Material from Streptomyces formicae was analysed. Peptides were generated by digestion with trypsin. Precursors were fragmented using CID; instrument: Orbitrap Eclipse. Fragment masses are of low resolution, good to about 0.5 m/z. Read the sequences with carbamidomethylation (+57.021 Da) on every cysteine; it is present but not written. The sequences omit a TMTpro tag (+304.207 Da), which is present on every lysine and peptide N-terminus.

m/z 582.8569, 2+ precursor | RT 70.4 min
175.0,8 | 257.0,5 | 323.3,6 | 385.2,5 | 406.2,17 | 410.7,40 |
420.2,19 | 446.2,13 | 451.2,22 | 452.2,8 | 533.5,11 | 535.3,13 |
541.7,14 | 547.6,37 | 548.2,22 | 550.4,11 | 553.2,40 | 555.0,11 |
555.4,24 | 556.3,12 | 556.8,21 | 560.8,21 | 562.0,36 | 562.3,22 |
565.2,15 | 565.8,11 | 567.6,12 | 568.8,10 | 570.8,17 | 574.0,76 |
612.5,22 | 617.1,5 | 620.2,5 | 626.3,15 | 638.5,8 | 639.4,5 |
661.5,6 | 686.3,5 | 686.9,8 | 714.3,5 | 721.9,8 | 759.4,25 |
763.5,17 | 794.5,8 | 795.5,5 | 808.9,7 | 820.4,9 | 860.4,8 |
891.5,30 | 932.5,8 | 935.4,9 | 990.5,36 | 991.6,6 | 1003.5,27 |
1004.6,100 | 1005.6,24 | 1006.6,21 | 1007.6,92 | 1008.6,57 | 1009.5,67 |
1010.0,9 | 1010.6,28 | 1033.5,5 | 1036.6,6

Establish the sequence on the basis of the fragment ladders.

Precursor neutral mass is 1163.699 Da (m/z 582.8569, charge state 2+).

y series, C-terminal end first, starting from the mass of water plus a proton (19.018):
y1 175.0: +156.0 = R
y ion 612.5: +437.5 = a stretch of undetermined residues
y ion 759.4: +146.9 = F
Last y ion to whole peptide (MH+): 405.3 = T with the terminal +304.21

The b ions, taken from the N-terminus, build up from a proton (1.007):
b1 406.2: +405.2 = T with the terminal +304.21
b2 553.2: +147.0 = F
b4 763.5: +210.3 = a gap (could be L/I + P, in either order)
b5 820.4: +56.9 = G
b6 891.5: +71.1 = A
b7 990.5: +99.0 = V
Last b ion to whole peptide (MH+, less water): 156.2 = R

Reading, N- to C-terminus: TF[210.3]GAVR (unresolved stretches are given as masses).

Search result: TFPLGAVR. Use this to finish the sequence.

210.3 = PL (calculated 210.137)
Whole peptide: calculated 1163.699 Da, measured 1163.699.

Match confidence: 0.99
Assignments: 175.0 [y1]; 385.2 [y4-NH3]; 406.2 [b1]; 535.3 [b2-H2O]; 553.2 [b2]; 574.0 [precursor-H2O++]; 612.5 [y6]; 759.4 [y7]; 763.5 [b4]; 820.4 [b5]; 891.5 [b6]; 990.5 [b7]; 991.6 [b7 iso1]